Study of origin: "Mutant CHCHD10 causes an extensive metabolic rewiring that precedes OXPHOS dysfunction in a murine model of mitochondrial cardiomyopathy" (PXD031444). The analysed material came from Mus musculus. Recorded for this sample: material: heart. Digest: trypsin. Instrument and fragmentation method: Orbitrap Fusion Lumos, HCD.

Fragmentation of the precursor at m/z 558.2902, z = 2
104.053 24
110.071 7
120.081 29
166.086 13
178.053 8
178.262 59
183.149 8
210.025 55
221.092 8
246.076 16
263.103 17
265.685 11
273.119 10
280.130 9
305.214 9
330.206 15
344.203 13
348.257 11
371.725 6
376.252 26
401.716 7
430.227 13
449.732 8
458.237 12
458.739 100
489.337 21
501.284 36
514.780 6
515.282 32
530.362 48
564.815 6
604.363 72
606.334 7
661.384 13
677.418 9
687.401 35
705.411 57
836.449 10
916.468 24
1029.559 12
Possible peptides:
1) (tmtpro)-ALDTMNF (firm, 99%)
Modifications: a TMTpro tag on the N-terminus | Molecular formula: C43[13C]7H79N9[15N]2O15S | Theoretical neutral mass: 1114.5653 Da | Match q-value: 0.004 | Neutral mass: 1114.566 Da | Residues whose order the peaks leave open: none
Fragment matches: immonium M at 104.053; immonium F at 120.081; y1 at 166.086; y2-NH3 at 263.103; y2 at 280.130; whole tag at 305.214; a1 at 348.257; b1 at 376.252; b2 at 489.337; b3 at 604.363; a4 at 677.418; b4-H2O at 687.401; b4 at 705.411; b5 at 836.449